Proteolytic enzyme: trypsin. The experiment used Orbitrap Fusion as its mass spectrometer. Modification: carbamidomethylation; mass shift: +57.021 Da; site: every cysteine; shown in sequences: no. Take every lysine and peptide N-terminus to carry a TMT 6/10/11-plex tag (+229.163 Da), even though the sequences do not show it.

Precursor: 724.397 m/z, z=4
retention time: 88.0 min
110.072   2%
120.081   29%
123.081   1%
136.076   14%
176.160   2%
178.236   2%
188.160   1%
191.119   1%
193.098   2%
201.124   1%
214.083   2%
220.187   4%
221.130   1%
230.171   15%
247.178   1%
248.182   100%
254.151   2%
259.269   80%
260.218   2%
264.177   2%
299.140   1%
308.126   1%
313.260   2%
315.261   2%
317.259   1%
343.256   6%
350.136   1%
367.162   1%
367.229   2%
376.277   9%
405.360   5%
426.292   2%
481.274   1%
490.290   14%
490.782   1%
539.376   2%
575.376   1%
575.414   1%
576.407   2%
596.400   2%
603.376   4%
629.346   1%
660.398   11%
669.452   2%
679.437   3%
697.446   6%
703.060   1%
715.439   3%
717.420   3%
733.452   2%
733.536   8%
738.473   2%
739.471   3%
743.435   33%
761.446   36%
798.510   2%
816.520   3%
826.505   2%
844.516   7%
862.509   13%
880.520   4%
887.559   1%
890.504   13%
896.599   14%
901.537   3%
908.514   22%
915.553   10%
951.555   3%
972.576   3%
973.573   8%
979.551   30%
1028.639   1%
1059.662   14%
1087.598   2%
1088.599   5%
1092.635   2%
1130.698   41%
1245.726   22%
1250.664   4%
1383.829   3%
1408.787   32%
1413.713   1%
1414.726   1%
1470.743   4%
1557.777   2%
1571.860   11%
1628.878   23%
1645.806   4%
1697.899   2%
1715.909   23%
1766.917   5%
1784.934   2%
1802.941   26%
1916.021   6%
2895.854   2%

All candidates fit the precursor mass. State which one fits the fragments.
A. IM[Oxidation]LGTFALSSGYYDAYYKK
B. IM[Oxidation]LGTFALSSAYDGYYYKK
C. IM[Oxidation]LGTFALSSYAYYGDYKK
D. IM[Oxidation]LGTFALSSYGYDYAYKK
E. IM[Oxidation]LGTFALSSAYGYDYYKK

Option A, IM[Oxidation]LGTFALSSGYYDAYYKK.

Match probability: 99%
Peak labels: 120.081 is imm. F, 136.076 is imm. Y, 201.124 is int(LS), 230.171 is tag ion, 308.126 is int(SGY), 315.261 is a1, 343.256 is b1, 350.136 is int(YDA), 376.277 is y1, 426.292 is b2-CH4SO, 490.290 is b2, 539.376 is b3-CH4SO, 575.376 is a3, 596.400 is b4-CH4SO, 603.376 is b3, 660.398 is b4, 697.446 is b5-CH4SO, 733.452 is a5, 733.536 is y2, 743.435 is b5-H2O, 761.446 is b5, 844.516 is b6-CH4SO, 880.520 is a6, 890.504 is b6-H2O, 896.599 is y3, 908.514 is b6, 915.553 is b7-CH4SO, 951.555 is a7, 979.551 is b7, 1028.639 is b8-CH4SO, 1059.662 is y4, 1092.635 is b8, 1130.698 is y5, 1245.726 is y6, 1408.787 is y7, 1571.860 is y8, 1628.878 is y9, 1697.899 is y10-H2O, 1715.909 is y10, 1784.934 is y11-H2O, 1802.941 is y11, 1916.021 is y12